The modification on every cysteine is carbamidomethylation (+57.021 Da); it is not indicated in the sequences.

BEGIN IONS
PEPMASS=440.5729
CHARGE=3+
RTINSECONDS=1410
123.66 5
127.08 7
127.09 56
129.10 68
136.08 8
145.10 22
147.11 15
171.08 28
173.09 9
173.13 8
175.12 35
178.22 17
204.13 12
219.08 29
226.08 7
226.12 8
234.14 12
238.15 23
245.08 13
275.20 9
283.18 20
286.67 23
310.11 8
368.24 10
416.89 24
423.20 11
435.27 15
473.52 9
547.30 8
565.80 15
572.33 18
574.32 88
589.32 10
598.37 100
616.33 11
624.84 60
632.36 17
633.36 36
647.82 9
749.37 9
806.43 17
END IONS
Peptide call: ATGQRPHHFLR
Estimated confidence: very high, 99%
Theoretical neutral mass: 1318.7007 Da; Matched intensity: 36%; Bond coverage: 6 of 10; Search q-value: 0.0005; Protein match: Tryptophan--tRNA ligase, cytoplasmic (WARS1, P23381); Species: Homo sapiens; Residues whose order the peaks leave open: G3-R5, P6-H7, F9-L10
Ion assignments:
y1: 175.12
y3: 435.27
y4: 572.33
y4²⁺: 286.67
y6: 806.43
y9²⁺: 574.32
y10²⁺: 624.84
y10³⁺: 416.89
b2: 173.09
y9-NH3²⁺: 565.80
a2: 145.10

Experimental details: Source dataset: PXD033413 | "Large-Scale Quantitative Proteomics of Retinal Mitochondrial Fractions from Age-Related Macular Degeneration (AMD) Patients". The sample derives from Homo sapiens. Conditions of this sample: material: retinal pigment epithelium, organelle-enriched fraction; clinical group: early AMD (Minnesota Grading System stage 2). Proteolytic enzyme: trypsin. Spectra from Orbitrap Fusion Lumos.